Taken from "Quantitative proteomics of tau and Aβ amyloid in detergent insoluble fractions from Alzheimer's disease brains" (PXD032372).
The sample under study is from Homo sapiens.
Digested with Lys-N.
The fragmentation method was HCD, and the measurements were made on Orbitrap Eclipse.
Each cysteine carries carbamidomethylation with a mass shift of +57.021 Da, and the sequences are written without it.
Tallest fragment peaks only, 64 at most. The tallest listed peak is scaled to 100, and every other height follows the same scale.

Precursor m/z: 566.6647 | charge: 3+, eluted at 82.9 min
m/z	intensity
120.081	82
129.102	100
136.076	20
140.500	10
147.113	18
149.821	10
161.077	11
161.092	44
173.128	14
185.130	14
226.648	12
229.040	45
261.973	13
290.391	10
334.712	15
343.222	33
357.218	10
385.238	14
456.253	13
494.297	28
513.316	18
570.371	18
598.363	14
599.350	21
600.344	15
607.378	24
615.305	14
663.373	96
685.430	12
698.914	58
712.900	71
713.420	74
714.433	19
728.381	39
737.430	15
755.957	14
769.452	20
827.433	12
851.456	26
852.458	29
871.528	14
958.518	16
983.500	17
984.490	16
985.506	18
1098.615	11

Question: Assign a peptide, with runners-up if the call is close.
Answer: KVEEEIVTLRQVLAA - 99%

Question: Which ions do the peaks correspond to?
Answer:
mz,ion
161.092,y2
357.218,b3
598.363,y11-NH3^2
599.350,b10^2
615.305,b5
663.373,b11^2
712.900,b12^2
728.381,b6
769.452,b13^2
871.528,y8